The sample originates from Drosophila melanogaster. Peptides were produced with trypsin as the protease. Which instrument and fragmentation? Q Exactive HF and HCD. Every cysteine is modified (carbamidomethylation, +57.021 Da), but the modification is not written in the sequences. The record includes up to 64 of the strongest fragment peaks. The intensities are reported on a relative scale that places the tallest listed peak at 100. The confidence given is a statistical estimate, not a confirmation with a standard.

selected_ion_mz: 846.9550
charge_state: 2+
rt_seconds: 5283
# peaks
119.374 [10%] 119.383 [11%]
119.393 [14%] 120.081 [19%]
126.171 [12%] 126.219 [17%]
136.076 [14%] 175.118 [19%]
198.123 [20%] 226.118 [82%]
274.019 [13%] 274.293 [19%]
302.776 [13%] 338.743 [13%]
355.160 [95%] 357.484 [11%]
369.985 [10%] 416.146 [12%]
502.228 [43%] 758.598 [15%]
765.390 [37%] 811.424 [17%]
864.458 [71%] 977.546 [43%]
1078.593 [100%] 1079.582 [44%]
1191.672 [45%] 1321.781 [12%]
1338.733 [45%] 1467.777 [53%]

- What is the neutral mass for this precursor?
  A neutral mass of 1691.895 Da follows from (m/z − 1.00728) × 2.

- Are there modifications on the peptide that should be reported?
  No.

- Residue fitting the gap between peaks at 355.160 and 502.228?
  The difference is 147.068, which corresponds to phenylalanine (F), residue mass 147.068.

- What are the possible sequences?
  PQEFLTIVSEFLNR [99%]

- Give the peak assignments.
  175.12 is y1 +R, 765.39 is y6, 864.46 is y7 +V, 977.55 is y8 +I, 1078.59 is y9 +T, 1191.67 is y10 +L, 1338.73 is y11 +F, 1467.78 is y12 +E, 226.12 is b2 +PQ, 355.16 is b3 +E, 502.23 is b4 +F, 811.42 is b7-18, 198.12 is a2, 120.08 is Imm-F